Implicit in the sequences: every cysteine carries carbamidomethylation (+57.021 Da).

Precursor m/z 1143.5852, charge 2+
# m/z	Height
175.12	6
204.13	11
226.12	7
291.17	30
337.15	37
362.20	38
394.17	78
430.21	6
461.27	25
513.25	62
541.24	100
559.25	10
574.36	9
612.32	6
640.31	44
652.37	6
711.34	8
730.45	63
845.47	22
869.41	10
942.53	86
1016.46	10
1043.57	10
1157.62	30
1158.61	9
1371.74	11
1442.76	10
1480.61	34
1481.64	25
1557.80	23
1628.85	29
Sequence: EPQGFVADATINTPN[Deamidated]GVLVASGK
Assignment confidence: 99%
Theoretical neutral mass: 2285.1539 Da
Bonds covered: 15 of 22
Marked peaks: 204.13 is y2 | 291.17 is y3 | 362.20 is y4 | 461.27 is y5 | 574.36 is y6 | 730.45 is y8 | 845.47 is y9 | 942.53 is y10 | 1043.57 is y11 | 1157.62 is y12 | 1371.74 is y14 | 1557.80 is y16 | 1628.85 is y17 | 559.25 is b5 | 1016.46 is b10 | 337.15 is b3-H2O | 394.17 is b4-H2O | 541.24 is b5-H2O | 640.31 is b6-H2O | 711.34 is b7-H2O | 226.12 is int. PQ

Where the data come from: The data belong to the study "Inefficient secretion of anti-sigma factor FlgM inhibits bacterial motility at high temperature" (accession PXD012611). The analysed material came from Escherichia coli. Recorded for this sample: run type: fraction series; material: cells; pool: peptides of all growth temperatures (37°C and 42°C); extract: high pH reversed-phase peptide fraction. The proteins were cleaved with trypsin. MS/MS acquired on Q Exactive.